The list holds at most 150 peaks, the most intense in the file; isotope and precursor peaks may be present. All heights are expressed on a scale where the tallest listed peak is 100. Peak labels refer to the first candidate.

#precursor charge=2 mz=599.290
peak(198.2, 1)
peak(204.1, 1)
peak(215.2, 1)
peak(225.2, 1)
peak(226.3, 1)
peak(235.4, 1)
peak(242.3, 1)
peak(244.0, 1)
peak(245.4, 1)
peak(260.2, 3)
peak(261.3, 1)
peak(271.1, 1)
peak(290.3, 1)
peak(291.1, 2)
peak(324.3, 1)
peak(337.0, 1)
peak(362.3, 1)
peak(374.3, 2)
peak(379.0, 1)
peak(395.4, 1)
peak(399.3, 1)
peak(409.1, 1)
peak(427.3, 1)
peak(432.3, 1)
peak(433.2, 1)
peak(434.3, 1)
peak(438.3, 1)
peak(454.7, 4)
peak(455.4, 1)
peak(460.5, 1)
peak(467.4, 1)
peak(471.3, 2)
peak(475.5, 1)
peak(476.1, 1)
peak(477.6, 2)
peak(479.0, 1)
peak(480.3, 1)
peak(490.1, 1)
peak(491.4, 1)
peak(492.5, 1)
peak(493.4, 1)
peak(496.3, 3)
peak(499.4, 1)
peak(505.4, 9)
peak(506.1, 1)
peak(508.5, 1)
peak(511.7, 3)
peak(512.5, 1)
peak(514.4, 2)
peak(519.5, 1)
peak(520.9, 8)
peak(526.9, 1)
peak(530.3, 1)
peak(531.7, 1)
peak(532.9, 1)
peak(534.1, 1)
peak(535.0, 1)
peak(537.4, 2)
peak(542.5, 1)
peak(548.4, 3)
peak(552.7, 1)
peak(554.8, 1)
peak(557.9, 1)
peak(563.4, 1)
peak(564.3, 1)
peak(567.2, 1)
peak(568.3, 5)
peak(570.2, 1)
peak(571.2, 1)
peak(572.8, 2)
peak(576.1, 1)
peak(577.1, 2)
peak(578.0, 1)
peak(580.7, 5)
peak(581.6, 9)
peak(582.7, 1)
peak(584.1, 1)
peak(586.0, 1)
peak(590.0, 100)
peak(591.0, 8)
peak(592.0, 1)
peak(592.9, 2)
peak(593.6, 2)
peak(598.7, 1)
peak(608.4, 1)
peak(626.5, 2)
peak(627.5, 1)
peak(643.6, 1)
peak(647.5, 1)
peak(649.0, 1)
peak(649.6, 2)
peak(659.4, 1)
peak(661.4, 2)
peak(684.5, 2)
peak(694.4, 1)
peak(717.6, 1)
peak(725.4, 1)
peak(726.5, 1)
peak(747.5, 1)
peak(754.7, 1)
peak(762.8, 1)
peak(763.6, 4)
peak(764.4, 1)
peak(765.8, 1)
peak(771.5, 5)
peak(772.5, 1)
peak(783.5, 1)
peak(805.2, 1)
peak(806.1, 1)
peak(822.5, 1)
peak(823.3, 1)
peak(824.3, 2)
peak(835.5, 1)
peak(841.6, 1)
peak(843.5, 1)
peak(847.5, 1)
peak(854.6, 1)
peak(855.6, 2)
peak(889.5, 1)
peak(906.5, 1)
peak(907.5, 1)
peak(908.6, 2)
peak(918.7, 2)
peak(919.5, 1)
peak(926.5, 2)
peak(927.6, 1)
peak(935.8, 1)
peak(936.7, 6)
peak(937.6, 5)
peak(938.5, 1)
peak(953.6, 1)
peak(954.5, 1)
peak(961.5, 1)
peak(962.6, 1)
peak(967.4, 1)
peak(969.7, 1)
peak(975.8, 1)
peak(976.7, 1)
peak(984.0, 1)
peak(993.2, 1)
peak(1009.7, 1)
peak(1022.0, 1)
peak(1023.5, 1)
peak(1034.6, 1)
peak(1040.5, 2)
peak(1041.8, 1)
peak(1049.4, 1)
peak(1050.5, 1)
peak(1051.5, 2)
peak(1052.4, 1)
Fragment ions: 771.5: y6; 505.4: y8^2 +TH; 937.6: b8; 1051.5: b9 +N; 496.3: b5-H2O; 590.0: prec-H2O^2; 772.5: y6 M+1; 938.5: b8 M+1; 1052.4: b9 M+1
Possible identities:
  GMTHSFYLNK, very high, 99%
Modifications: none
Calculated monoisotopic mass: 1196.5648 Da
Explained intensity: 42%
Neutral mass: 1196.565 Da
Residues the ladder does not order: G1-M2, T3-H4, S5-L8

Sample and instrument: Experimental condition: organism: Glycine max. The digestion used trypsin. Instrument for these spectra: LTQ Orbitrap. The fragment scans are low resolution (about ±0.5 m/z).